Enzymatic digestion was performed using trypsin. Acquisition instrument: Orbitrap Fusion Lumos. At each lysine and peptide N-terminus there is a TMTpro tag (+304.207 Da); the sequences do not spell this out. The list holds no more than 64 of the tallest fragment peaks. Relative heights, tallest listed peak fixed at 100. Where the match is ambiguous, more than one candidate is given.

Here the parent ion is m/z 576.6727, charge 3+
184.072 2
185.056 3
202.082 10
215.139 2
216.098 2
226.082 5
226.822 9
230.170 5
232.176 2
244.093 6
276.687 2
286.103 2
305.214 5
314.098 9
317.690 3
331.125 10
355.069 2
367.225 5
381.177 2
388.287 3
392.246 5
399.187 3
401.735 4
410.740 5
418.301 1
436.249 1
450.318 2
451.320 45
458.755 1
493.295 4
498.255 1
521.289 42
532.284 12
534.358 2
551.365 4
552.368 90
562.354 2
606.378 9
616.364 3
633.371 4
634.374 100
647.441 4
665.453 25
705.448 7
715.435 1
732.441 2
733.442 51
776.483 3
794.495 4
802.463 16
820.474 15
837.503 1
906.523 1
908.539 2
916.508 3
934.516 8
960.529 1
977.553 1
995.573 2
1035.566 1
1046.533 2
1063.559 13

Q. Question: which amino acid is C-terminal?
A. K, that is, lysine.

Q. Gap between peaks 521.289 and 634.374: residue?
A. A residue mass of 113.084, that of leucine or isoleucine (L/I), matches the observed gap of 113.085.

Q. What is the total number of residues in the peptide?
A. 10 residues in total.

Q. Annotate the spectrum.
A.
451.320,y1+ +K
552.368,y2+ +T
276.687,y2++
665.453,y3+ +L
794.495,y4+ +E
908.539,y5+ +N
995.573,y6+ +S
392.246,b1+ +S
521.289,b2+ +E
634.374,b3+ +L
733.442,b4+ +V
820.474,b5+ +S
934.516,b6+ +N
1063.559,b7+ +E
534.358,y2-H2O+
647.441,y3-H2O+
776.483,y4-H2O+
977.553,y6-H2O+
616.364,b3-H2O+
715.435,b4-H2O+
802.463,b5-H2O+
916.508,b6-H2O+
1046.533,b7-NH3+
493.295,a2+
606.378,a3+
705.448,a4+
906.523,a6+
1035.566,a7+
184.072,internal SN-H2O
202.082,internal SN
215.139,internal LT
216.098,internal NE-CO
226.082,internal NE-H2O
244.093,internal NE
331.125,internal SNE
305.214,intact tag

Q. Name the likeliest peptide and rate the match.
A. SELVSNELTK
Reliability: 99%

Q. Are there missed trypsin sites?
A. No missed cleavages.

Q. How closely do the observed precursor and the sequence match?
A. Expected m/z 576.6727; deviation 0.0 ppm.

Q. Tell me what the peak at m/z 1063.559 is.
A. m/z 1063.559 is b7+: the first 7 residues (SELVSNE), charge 1+.

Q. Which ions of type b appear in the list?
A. b1, b2, b3, b4, b5, b6 and b7.